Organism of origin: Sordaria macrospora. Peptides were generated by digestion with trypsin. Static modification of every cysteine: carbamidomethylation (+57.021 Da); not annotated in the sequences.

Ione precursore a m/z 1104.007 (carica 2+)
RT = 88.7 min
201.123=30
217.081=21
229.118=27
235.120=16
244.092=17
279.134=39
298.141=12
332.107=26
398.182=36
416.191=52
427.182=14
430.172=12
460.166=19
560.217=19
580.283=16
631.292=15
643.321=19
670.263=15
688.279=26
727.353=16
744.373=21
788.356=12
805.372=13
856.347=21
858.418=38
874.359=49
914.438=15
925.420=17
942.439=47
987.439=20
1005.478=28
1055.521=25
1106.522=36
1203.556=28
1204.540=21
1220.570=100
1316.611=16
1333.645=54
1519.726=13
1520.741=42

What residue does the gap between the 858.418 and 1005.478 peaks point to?
Taking the difference yields 147.060, in agreement with phenylalanine (F), residue mass 147.068.

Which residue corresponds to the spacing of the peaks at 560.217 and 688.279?
A difference of 128.062 is observed; it matches glutamine (Q), residue mass 128.059.

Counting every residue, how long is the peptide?
Number of residues: 18.

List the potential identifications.
1. DLSEDQWINTFNTNIHPY (near certain, 99%)

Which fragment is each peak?
201.123 = a2, 217.081 = internal-SE, 229.118 = b2, 235.120 = internal-HP, 244.092 = internal-DQ, 279.134 = y2, 298.141 = b3-H2O, 332.107 = internal-SED, 398.182 = y3-H2O, 416.191 = y3, 427.182 = b4-H2O, 430.172 = internal-DQW, 460.166 = internal-SEDQ, 560.217 = b5, 643.321 = y5, 670.263 = b6-H2O, 688.279 = b6, 744.373 = y6, 856.347 = b7-H2O, 858.418 = y7, 874.359 = b7, 987.439 = b8, 1005.478 = y8, 1106.522 = y9, 1203.556 = y10-NH3, 1220.570 = y10, 1316.611 = y11-NH3, 1333.645 = y11, 1519.726 = y12

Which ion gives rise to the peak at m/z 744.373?
The peak at m/z 744.373 comes from y6, that is, the last 6 residues (TNIHPY), charge 1+.

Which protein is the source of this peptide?
Oxidoreductase (SMACR_08481, A0A8S8ZJW1), residues 154 to 171.

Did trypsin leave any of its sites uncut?
No missed cleavages.

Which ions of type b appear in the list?
b2, b5, b6, b7 and b8.